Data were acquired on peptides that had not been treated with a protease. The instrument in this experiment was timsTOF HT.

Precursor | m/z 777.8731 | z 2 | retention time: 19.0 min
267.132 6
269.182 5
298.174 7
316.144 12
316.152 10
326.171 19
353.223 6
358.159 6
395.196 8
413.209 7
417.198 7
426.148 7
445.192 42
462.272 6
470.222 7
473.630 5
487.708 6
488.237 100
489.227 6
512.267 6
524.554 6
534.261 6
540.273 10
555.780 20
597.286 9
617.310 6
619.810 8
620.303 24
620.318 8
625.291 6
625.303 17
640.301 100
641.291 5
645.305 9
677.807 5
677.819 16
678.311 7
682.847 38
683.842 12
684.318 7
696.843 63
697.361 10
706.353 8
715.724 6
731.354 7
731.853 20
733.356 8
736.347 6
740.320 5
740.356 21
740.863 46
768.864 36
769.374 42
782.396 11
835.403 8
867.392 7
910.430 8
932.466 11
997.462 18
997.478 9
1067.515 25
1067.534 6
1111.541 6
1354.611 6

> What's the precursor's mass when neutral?
By the relation M = (m/z − 1.00728) × 2, M is 1553.732 Da.

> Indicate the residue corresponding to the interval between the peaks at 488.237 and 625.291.
The residue mass of histidine (H) is 137.059, which matches the gap of 137.054.

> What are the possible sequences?
SLDELSERHPDLSG
Posterior probability: 98%
Close rivals: none close

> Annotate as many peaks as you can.
316.152 b3 | 326.171 int. PDL | 358.159 int. LDE | 417.198 a4 | 445.192 b4 | 470.222 y5-H2O | 488.237 y5 | 534.261 b9 2+ | 540.273 b5-H2O | 555.780 y10 2+ | 617.310 a6 | 620.303 y11 2+ | 625.291 y6 | 640.301 b11 2+ | 645.305 b6 | 677.819 y12 2+ | 696.843 b12 2+ | 731.354 b13-H2O 2+ | 731.853 b13-NH3 2+ | 740.356 b13 2+ | 768.864 parent-H2O 2+ | 910.430 y8 | 997.462 y9 | 1067.515 b9 | 1354.611 y12